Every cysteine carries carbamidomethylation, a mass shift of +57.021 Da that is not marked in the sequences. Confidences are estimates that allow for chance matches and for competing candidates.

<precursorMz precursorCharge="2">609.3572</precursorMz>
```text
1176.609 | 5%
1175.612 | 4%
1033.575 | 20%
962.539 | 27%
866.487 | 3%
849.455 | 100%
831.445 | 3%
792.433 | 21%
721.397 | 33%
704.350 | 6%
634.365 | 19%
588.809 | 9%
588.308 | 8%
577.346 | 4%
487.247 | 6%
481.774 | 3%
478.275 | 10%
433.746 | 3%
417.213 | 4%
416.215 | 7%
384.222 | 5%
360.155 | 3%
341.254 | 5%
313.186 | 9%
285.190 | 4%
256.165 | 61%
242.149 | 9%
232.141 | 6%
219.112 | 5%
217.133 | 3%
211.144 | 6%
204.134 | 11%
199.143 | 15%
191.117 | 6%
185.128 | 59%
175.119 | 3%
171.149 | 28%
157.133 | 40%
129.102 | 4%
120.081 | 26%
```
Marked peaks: y1 +R 175.119, y2 +G 232.141, y4 +FV 478.275, y5 +V 577.346, y6 +G 634.365, y7 +S 721.397, y8 +A 792.433, y9 +G 849.455, y10 +L 962.539, y10^2+ 481.774, y11 +A 1033.575, b2 +AL 185.128, b3 +A 256.165, y9-H2O 831.445, a2 157.133, int. ALG 242.149, int. ALGA 313.186, F immonium 120.081
Top hit: ALALGASGVFVGR
How sure: 0.90
Not ruled out: nothing close
Modified residues: none | Formula: C55H92N16O15 | Calculated mass: 1216.6928 Da | Backbone bonds with an ion: 10 of 12 | Observed mass: 1216.700 Da | Residues the ladder does not order: A1-L2, F10-V11

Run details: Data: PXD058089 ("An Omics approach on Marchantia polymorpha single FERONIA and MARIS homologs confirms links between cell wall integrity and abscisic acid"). The sample under study is from Marchantia polymorpha. Sample conditions: run type: fraction series; material: thallus with rhizoids; pooled conditions: Tak-1, Tak-2, Mpfer-1, Mpmri-1; extract: strong cation exchange fractionation; fraction: SCX fraction 8. Proteins were cut into peptides with trypsin. Tandem mass spectra were obtained on Q Exactive Plus by means of HCD fragmentation.